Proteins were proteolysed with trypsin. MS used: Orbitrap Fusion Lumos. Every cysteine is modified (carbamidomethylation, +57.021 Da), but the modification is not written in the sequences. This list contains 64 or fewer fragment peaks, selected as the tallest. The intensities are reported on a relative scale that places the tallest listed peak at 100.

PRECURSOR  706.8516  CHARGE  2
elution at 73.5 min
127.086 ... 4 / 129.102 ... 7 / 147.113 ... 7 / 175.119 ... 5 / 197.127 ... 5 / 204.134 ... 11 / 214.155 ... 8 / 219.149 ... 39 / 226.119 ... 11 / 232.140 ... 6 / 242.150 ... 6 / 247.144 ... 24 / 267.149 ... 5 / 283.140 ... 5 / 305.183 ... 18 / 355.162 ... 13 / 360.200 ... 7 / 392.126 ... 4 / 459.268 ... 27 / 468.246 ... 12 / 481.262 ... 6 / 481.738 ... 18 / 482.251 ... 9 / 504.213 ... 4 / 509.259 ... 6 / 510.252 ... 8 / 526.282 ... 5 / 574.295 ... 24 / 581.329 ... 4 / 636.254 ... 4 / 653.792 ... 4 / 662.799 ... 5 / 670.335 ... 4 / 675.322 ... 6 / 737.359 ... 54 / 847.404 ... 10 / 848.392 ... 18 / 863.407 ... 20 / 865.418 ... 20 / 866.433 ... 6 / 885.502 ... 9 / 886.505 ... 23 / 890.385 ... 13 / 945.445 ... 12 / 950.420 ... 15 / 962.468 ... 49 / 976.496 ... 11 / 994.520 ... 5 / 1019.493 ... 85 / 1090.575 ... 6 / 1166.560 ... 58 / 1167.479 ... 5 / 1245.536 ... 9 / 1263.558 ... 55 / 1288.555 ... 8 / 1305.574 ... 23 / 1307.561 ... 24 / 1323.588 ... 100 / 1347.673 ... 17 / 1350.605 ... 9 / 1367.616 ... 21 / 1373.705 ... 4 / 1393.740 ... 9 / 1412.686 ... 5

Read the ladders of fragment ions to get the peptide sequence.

The precursor's neutral mass is 1411.689 Da, given m/z 706.8516 and charge 2+.

From a start of water plus a proton (19.018), the y ions read from the C-terminal end:
y1 175.119: +156.101 = R
y2 232.140: +57.021 = G
y3 360.200: +128.060 = Q
y4 459.268: +99.068 = V
y5 574.295: +115.027 = D
y6 737.359: +163.064 = Y
y7 865.418: +128.059 = Q
y8 962.468: +97.050 = P
y9 1019.493: +57.025 = G
y10 1166.560: +147.067 = F
Taking the last y ion from MH+ leaves 246.14 = a gap, perhaps F + V

These singly charged ions give only part of the sequence: [gap 246.14]FGPQYDVQGR.

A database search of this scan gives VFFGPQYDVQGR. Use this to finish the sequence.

Gap 246.14 -> VF (246.137)
Whole peptide: calculated 1411.688 Da, measured 1411.689.

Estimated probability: 99%
Fragment annotation: 175.119 [y1], 219.149 [a2], 226.119 [internal PQ], 232.140 [y2], 247.144 [b2], 283.140 [internal GPQ], 360.200 [y3], 459.268 [y4], 481.738 [y8(2+)], 504.213 [internal PQYD], 510.252 [y9(2+)], 574.295 [y5], 737.359 [y6], 847.404 [y7-18], 848.392 [y7-17], 865.418 [y7], 945.445 [y8-17], 962.468 [y8], 1019.493 [y9], 1166.560 [y10]